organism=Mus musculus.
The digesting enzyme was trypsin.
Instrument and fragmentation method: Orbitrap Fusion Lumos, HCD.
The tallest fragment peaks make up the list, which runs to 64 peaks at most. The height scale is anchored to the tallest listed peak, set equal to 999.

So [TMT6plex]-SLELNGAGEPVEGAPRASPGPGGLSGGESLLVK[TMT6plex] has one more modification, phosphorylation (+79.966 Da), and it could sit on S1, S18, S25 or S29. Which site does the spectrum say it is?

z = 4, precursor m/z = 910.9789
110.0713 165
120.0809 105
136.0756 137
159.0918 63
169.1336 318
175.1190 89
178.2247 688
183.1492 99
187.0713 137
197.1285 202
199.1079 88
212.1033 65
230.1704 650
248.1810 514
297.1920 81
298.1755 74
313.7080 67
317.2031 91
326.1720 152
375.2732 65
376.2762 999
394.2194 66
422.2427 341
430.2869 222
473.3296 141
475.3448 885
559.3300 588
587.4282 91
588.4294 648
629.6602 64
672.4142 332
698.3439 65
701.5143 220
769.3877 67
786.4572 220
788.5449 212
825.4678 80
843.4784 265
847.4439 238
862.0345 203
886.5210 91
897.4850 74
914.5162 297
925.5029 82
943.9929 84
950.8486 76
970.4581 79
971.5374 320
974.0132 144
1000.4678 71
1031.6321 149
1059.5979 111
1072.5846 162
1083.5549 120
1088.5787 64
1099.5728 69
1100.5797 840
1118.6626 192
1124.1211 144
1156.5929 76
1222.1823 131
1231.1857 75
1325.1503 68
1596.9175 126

The site that agrees with y9 at 1118.6626 and y15 at 1596.9175 is S18 and not S25. For y5 at 788.5449, y8 at 1031.6321 and y9 at 1118.6626, S18 gives a match and placement on S29 gives none. The assignment to S18 agrees with b3 at 559.3300, b4 at 672.4142 and b9 at 1100.5797, while the assignment to S1 does not. [TMT6plex]-SLELNGAGEPVEGAPRAS[Phospho]PGPGGLSGGESLLVK[TMT6plex], with S18 as the site.

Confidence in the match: 99%
Annotation: {"169.1336": "internal PV-CO", "187.0713": "internal GE", "197.1285": "internal PV", "212.1033": "internal GPG", "230.1704": "cleaved tag", "317.2031": "b1", "326.1720": "internal EPV", "376.2762": "y1", "430.2869": "b2", "475.3448": "y2", "559.3300": "b3", "588.4294": "y3", "672.4142": "b4", "701.5143": "y4", "786.4572": "b5", "788.5449": "y5", "825.4678": "b6-H2O", "843.4784": "b6", "886.5210": "a7", "897.4850": "b7-NH3", "914.5162": "b7", "971.5374": "b8", "974.0132": "b18-H3PO4++", "1031.6321": "y8", "1059.5979": "y21-H3PO4++", "1072.5846": "a9", "1083.5549": "b9-NH3", "1099.5728": "b21-H3PO4++", "1100.5797": "b9", "1118.6626": "y9", "1124.1211": "y22-H3PO4++", "1156.5929": "b23-H3PO4++", "1222.1823": "y24-H3PO4++", "1325.1503": "b26-H2O++", "1596.9175": "y15"}